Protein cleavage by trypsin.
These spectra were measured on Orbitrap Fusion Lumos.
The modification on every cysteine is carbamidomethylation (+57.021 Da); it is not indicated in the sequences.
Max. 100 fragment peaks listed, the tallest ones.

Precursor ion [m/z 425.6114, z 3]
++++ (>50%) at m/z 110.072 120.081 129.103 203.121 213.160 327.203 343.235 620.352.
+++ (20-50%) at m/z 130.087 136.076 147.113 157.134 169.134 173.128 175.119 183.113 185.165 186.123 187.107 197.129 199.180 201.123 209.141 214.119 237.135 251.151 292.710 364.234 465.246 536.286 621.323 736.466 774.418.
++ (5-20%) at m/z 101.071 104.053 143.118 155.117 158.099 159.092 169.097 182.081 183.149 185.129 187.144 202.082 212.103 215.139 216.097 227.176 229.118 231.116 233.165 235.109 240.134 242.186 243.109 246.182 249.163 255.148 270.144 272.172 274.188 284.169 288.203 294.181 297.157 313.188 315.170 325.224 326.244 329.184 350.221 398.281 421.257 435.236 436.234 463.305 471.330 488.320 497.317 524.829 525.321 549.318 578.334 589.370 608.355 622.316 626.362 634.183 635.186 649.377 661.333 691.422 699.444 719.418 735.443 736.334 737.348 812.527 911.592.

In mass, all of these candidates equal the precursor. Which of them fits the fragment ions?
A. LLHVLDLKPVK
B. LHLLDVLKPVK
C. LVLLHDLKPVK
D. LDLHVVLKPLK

Candidate A.

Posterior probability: 0.99
Fragment matches: imm. H (110.072) | y1-H2O (129.103) | y1-NH3 (130.087) | y1 (147.113) | a2 (199.180) | b2 (227.176) | y2 (246.182) | y5++ (292.710) | y3-H2O (325.224) | y3 (343.235) | y6++ (350.221) | b3 (364.234) | b4 (463.305) | y4 (471.330) | y9++ (524.829) | b6 (691.422) | y6 (699.444) | y7 (812.527) | y8 (911.592)